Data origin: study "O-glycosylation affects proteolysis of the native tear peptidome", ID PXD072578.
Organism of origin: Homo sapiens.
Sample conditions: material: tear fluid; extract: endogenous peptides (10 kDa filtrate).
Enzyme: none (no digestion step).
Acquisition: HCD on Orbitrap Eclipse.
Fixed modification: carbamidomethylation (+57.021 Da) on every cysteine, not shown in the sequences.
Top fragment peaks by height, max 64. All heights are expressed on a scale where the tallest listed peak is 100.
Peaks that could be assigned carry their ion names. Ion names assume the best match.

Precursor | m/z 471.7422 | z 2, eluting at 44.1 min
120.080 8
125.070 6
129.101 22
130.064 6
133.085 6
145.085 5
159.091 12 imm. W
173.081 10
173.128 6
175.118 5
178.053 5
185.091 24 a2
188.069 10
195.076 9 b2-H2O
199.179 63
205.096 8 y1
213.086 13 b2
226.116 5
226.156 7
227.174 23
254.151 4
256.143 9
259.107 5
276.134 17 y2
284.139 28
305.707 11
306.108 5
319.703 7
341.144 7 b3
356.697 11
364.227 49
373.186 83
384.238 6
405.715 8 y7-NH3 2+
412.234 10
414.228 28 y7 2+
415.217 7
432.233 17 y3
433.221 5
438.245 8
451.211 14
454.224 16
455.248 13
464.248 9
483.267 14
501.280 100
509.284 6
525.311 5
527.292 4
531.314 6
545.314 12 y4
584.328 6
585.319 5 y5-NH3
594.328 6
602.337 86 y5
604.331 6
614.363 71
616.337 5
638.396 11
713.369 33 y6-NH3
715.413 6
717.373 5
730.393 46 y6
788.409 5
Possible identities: {"DPQGIRAW": "99%"}
Mods: none; Formula: C42H63N13O12; Calculated mass: 941.4719 Da; Precursor error: -2.2 ppm; Share of listed intensity explained: 30%; Bonds covered: 7 of 7; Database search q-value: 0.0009; Protein: Lysozyme C (LYZ, P61626); Residues: 120-127; Organism: Homo sapiens